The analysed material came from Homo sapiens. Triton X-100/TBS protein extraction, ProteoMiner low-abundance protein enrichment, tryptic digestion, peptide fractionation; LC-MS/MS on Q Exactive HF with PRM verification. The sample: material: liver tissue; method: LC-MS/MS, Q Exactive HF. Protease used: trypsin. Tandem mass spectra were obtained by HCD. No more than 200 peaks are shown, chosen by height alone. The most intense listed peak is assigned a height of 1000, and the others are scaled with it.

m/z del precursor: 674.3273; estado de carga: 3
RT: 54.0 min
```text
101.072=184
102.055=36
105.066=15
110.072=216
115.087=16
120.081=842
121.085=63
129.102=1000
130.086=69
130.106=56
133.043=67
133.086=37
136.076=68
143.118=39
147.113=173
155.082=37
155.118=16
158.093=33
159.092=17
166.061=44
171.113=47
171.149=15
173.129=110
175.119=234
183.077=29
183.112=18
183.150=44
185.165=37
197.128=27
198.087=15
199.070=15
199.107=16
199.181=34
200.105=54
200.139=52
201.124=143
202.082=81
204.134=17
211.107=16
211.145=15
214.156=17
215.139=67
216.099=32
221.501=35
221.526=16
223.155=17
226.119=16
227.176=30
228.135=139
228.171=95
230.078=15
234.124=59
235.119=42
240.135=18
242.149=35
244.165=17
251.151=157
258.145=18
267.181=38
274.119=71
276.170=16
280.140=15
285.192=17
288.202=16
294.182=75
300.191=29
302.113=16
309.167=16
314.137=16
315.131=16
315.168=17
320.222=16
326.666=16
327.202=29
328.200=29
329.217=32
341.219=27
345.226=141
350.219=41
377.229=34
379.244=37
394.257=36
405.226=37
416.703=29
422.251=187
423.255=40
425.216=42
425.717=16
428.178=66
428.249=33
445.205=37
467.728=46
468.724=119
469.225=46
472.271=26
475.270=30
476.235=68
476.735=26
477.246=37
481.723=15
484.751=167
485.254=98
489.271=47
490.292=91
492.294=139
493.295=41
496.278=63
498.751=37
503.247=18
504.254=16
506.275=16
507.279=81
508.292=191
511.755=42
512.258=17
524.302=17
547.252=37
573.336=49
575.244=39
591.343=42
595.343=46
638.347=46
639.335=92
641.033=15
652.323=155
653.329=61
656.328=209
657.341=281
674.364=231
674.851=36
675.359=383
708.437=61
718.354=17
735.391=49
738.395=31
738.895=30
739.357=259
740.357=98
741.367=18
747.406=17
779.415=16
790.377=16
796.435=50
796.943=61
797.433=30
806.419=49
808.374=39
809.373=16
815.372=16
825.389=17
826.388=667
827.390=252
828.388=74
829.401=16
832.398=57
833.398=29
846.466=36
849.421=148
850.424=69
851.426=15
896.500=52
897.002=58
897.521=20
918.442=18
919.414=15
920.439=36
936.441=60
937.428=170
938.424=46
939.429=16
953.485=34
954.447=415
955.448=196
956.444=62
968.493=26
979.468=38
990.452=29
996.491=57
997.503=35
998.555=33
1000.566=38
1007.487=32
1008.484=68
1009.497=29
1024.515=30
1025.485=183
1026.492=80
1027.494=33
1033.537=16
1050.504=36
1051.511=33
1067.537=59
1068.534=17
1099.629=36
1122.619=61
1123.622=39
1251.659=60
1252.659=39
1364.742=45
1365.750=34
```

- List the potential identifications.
  1. [Carbamyl]-KLHPTDNFAQSSC[Carbamidomethyl]FGLR: confident, 99%

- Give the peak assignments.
  imm(F)	120.081
y7+	826.388
y8+	954.447
y6+	739.357
y7+ isotope	827.390
y1+	175.119
imm(H)	110.072
y8+ isotope	955.448
b3+	422.251
imm(Q)	101.072
y9+	1025.485
y8-NH3+	937.428
b4-H2O++	251.151
y5+	652.323
b7+	849.421
y3+	345.226
y4+	492.294
y8-H2O++	468.724
y6+ isotope	740.357
DN-CO internal	202.082
y9+ isotope	1026.492
y7+ 2nd isotope	828.388
b7+ isotope	850.424
imm(C(cam))	133.043
PTDN internal	428.178
imm(F) isotope	121.085
y8+ 2nd isotope	956.444
y5+ isotope	653.329
y8-H2O+	936.441
b9+	1067.537
b7-NH3+	832.398
b8+	996.491
AQ internal	200.105
GL internal	171.113
y8-NH3+ isotope	938.424
y8-H2O++ isotope	469.225
HP internal	235.119
b7++	425.216
y4+ isotope	493.295
b3+ isotope	423.255
y7-H2O+	808.374
PTDNF internal	575.244
GL-CO internal	143.118
b2-H2O+	267.181
b8-NH3+	979.468
b3-NH3+	405.226
b8++	498.751
a3+	394.257
b9-NH3+	1050.504
b8+ isotope	997.503
b9-NH3+ isotope	1051.511
y9+ 2nd isotope	1027.494
y1-NH3+	158.093
QS internal	216.099
y4-NH3+	475.270
b7-NH3++	416.703
y3-NH3+	328.200
b7-NH3+ isotope	833.398
a8+	968.493
y6+ 2nd isotope	741.367
b9+ isotope	1068.534
b6-NH3+	718.354
b2+	285.192
y2+	288.202
b7++ isotope	425.717
PTD internal	314.137
y5++	326.666
y8-NH3+ 2nd isotope	939.429
PT internal	199.107
y7-H2O+ isotope	809.373
DN internal	230.078
QS-H2O internal	198.087
b7+ 2nd isotope	851.426

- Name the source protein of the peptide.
  Phenazine biosynthesis-like domain-containing protein (PBLD, P30039), residues 52 to 68.

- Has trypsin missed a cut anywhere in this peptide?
  n = 1; after K1.